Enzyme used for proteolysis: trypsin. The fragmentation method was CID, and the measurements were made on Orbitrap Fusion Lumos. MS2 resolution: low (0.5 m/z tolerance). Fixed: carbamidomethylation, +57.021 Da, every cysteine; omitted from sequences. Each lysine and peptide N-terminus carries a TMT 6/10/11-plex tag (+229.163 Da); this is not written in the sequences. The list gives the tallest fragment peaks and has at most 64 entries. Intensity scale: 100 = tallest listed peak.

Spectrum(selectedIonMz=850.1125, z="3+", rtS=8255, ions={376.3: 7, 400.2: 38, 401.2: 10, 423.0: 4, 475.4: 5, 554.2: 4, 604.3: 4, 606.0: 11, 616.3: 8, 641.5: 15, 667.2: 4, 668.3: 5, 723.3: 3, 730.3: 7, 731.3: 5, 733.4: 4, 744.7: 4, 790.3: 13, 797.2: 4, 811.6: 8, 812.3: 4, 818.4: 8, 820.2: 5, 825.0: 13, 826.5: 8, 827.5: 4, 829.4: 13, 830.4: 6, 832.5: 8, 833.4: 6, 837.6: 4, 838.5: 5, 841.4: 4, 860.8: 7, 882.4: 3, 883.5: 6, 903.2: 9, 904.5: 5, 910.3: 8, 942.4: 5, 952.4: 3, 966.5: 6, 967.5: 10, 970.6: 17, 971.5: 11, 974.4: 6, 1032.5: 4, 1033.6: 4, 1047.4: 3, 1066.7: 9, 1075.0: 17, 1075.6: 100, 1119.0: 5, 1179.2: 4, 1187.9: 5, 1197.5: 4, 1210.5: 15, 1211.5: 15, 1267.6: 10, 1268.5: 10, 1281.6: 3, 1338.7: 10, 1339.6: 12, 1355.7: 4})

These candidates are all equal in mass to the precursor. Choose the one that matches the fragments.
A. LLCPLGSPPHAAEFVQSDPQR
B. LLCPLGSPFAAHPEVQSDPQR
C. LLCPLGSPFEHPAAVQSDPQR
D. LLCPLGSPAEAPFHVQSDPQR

Option D: LLCPLGSPAEAPFHVQSDPQR.

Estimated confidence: 99%
Ion assignments: y3 (400.2), y3 iso1 (401.2), y10^2+ (606.0), b3 (616.3), y11^2+ (641.5), y6 (730.3), y14^2+ (790.3), b5 (826.5), b5 iso1 (827.5), y7 (829.4), y7 iso1 (830.4), b6 (883.5), b15^2+ (910.3), b7-18 (952.4), y8 (966.5), y18^2+ (967.5), b7 (970.6), b7 iso1 (971.5), b18^2+ (1075.0), y10 (1210.5), b10 (1267.6), b10 iso1 (1268.5), y11 (1281.6), b11 (1338.7)